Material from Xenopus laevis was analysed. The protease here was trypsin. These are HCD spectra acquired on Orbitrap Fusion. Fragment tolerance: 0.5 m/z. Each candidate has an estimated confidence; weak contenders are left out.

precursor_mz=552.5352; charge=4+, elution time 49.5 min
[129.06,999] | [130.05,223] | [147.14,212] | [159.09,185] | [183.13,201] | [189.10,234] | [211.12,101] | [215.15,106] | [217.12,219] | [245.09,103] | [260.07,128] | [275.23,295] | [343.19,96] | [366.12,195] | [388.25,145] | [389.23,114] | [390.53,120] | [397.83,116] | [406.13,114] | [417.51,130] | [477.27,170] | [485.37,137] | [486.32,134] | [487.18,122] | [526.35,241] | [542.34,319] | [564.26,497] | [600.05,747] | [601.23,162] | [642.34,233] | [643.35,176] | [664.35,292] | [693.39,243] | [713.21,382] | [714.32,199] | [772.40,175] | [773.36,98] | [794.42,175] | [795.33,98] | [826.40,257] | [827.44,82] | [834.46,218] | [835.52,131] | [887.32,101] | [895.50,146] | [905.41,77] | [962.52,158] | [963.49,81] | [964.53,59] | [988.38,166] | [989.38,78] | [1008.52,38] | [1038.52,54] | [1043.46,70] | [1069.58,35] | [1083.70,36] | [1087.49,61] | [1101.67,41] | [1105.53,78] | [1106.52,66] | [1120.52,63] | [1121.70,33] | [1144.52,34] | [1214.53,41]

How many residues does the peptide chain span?
Its length is 20 residues.

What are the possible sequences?
1) TDELREEDVGTGAGLFEIKK 0.99

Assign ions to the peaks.
y1-H2O	129.06
y1	147.14
a2	189.10
b2	217.12
y2	275.23
y3	388.25
y5	664.35
b15 2+	772.40
y7	834.46
y7 M+1	835.52
y8	905.41
y9	962.52
y9 M+1	963.49
b8	988.38
b8 M+1	989.38
b9-H2O	1069.58
b9	1087.49
y11	1120.52
y11 M+1	1121.70
b10	1144.52

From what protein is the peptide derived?
T-complex protein 1 subunit gamma (cct3, P50143), residues 334 to 353; the same sequence is also encoded elsewhere (other genes: 2).